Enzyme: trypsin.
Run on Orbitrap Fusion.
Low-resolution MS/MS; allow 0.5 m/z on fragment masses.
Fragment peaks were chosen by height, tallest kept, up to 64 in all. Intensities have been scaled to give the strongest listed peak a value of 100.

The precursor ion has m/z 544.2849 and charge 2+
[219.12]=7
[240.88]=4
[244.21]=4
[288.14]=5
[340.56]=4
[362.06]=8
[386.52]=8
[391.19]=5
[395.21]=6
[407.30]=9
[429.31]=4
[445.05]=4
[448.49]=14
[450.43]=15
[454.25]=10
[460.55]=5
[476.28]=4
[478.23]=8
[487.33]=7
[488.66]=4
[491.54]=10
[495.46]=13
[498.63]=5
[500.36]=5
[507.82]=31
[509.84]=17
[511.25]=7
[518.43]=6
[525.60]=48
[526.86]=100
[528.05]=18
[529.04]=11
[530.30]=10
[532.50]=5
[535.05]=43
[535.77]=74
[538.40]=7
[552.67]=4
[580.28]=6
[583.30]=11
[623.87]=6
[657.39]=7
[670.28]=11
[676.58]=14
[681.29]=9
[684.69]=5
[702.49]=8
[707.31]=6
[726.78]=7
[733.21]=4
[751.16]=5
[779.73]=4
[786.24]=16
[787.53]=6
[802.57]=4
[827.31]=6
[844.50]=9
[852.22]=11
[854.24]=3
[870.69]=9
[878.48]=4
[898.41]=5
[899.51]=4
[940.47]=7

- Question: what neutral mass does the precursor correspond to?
  In daltons, 1086.555, from (m/z − 1.00728) × 2.

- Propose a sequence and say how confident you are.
  1) TSLGTTPADPK, probability 85%

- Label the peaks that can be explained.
  244.21 → y2
526.86 → y5
786.24 → y8
450.43 → y9^2
844.50 → b9
535.05 → parent-H2O^2
528.05 → y5+i

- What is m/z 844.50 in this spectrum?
  Peak at m/z 844.50, assigned b9: the first 9 residues (TSLGTTPAD), charge 1+.

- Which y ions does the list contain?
  y2, y5, y8 and y9.

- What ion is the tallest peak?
  m/z 526.86 is y5: the last 5 residues (PADPK), charge 1+.